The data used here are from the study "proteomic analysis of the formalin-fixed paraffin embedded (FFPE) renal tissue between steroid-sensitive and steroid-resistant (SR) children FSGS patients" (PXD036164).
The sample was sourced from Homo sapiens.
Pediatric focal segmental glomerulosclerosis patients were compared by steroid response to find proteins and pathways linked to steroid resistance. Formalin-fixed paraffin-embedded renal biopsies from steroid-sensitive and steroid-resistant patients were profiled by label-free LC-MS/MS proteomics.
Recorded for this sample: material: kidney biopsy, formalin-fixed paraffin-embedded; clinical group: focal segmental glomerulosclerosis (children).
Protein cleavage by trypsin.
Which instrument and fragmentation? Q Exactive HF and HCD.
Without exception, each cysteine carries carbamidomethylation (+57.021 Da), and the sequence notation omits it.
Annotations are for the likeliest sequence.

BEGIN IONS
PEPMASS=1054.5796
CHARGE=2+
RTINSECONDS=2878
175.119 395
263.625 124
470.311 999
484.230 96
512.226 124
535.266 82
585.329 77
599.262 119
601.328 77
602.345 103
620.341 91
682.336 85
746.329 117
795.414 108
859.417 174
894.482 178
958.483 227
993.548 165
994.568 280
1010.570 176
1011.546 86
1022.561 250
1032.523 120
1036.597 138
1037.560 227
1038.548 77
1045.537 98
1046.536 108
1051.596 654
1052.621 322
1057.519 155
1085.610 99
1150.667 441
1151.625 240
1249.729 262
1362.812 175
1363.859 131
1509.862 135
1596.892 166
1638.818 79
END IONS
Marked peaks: y1 at 175.119, y4 at 470.311, b5 at 512.226, b6-CH4SO at 535.266, y5 at 585.329, b6 at 599.262, b7-CH4SO at 682.336, b7 at 746.329, b8-CH4SO at 795.414, b8 at 859.417, b9-CH4SO at 894.482, b9 at 958.483, b10-CH4SO at 993.548, y9 at 994.568, y10 at 1051.596, y11 at 1150.667, y12 at 1249.729, y13 at 1362.812, y14 at 1509.862, y15 at 1596.892, b16 at 1638.818
Leading candidate: AVGM(+15.99)HSFLVVGPQALDPVVR [99%]
PTMs: oxidation on M4 | Chemical formula: C95H154N26O26S | Intensity explained: 65% | Cleavages seen: 10 of 19 | Protein: Haloacid dehalogenase-like hydrolase domain-containing protein 3 (HDHD3, Q9BSH5) | Taxon: Homo sapiens | Precursor neutral mass: 2107.145 Da